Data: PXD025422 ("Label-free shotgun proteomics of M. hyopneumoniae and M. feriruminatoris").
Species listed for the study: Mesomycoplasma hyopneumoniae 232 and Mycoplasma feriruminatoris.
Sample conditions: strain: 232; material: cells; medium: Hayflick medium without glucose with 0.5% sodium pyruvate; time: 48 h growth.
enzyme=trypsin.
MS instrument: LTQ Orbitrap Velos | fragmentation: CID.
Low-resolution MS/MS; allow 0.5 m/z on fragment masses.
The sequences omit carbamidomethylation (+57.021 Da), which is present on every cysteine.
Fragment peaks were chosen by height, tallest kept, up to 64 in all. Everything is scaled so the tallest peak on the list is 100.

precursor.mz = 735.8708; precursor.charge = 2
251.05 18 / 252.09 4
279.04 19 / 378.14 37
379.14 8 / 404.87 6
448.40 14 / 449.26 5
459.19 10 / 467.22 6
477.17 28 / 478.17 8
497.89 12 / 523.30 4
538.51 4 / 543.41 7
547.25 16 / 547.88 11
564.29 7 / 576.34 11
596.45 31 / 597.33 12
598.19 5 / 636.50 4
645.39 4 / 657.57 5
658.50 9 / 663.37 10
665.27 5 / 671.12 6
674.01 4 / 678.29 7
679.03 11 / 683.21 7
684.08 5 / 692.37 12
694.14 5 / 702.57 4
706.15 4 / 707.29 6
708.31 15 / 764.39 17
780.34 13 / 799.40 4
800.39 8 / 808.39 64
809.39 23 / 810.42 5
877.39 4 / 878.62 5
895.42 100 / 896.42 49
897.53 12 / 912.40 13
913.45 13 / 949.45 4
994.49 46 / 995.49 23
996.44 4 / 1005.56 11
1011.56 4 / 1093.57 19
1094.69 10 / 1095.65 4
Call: DYVVVSPDHGGAVR
Probability: 99%
Mods: none
Formula: C64H99N19O21
Source protein: ribose-phosphate diphosphokinase (prsA, Q5ZZN2)
Protein positions: 166-179
Organism: Mesomycoplasma hyopneumoniae
Neutral mass: 1469.727 Da
What each peak is: [(251.05, "a2"), (279.04, "b2"), (378.14, "b3"), (379.14, "b3 iso1"), (404.87, "y8(2+)"), (448.40, "y9(2+)"), (459.19, "b4-H2O or y5"), (477.17, "b4"), (478.17, "b4 iso1"), (497.89, "y10(2+) or b9-H2O(2+)"), (547.25, "y11(2+)"), (576.34, "b5"), (596.45, "y6"), (597.33, "y6 iso1"), (645.39, "b6-H2O"), (663.37, "b6"), (678.29, "y13(2+)"), (808.39, "y8"), (809.39, "y8 iso1"), (877.39, "y9-H2O"), (895.42, "y9"), (896.42, "y9 iso1"), (994.49, "y10"), (995.49, "y10 iso1"), (1093.57, "y11"), (1094.69, "y11 iso1")]